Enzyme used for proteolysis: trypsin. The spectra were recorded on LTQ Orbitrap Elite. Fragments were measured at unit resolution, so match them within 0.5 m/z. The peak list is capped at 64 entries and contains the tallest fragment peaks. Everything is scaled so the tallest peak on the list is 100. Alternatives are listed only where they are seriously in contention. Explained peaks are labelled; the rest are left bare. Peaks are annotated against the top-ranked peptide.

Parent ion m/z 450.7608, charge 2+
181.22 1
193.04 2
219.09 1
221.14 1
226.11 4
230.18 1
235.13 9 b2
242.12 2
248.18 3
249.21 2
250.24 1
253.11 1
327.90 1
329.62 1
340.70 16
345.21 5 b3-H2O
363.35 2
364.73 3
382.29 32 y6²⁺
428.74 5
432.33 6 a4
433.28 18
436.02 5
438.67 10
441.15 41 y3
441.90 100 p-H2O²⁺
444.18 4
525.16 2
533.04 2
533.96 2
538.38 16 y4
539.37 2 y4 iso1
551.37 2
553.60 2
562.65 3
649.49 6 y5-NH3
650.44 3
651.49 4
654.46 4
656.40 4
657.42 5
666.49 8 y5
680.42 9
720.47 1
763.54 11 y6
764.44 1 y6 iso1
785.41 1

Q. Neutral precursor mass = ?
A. In daltons, 899.507, from (m/z − 1.00728) × 2.

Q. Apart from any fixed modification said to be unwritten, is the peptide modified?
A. Yes, it bears a heavy SILAC label on R7.

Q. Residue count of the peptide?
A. It has 7 residues.

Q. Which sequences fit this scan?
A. HPQPFLR(+6.02)
ID confidence: 98%

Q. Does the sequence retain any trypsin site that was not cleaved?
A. Zero missed sites.

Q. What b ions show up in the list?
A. b2.

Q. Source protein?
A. Bifunctional glutamate/proline--tRNA ligase (EPRS1, P07814), residues 1157 to 1163.